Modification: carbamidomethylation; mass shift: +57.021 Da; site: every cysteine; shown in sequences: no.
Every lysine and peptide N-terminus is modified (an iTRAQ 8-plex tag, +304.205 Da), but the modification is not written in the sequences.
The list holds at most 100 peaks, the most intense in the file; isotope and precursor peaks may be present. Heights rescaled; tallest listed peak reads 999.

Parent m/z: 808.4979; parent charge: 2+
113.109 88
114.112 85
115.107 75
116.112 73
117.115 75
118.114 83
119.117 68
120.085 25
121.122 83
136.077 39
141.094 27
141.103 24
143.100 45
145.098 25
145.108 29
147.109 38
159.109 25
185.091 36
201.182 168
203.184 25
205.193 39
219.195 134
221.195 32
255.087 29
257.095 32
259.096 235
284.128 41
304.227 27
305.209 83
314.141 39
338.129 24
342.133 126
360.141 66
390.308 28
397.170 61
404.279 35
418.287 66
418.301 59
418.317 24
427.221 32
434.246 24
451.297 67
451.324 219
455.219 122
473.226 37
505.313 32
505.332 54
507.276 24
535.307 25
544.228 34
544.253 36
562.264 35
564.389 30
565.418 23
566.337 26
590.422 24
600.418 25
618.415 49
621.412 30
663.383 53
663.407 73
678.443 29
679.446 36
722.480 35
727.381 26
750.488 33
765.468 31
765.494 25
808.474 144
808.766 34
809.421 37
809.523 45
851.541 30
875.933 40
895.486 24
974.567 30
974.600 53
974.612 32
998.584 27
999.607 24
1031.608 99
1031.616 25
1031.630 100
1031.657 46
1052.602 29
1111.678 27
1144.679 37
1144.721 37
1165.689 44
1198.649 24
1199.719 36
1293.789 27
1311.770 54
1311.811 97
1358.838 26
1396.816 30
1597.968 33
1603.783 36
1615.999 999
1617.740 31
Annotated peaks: 1615.999: p, 451.324: y1, 113.109: tag reporter, 114.112: tag reporter, 118.114: tag reporter, 121.122: tag reporter, 115.107: tag reporter, 117.115: tag reporter, 116.112: tag reporter, 119.117: tag reporter, 418.301: b1, 505.332: b2, 618.415: b3, 1165.689: b8, 722.480: y4, 1052.602: b7, 390.308: a1, 1111.678: y7, 998.584: y6, 765.494: b4, 600.418: b3-H2O, 590.422: a3
Best hit: LSIFETGIK
Certainty: probable
Close rivals: none
PTMs: only the fixed ones
Cleavages seen: 7 of 8
Measured neutral mass: 1614.981 Da

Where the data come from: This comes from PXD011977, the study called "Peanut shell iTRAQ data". Sample from Arachis hypogaea. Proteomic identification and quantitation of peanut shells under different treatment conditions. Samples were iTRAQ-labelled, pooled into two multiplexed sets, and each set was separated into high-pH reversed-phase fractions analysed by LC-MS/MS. Conditions of this sample: run type: fraction series; material: shell; extract: high-pH reversed-phase peptide fraction; itraq channels: mixed treatment conditions. Digestion was done with trypsin. Mass spectrometer used: TripleTOF 5600.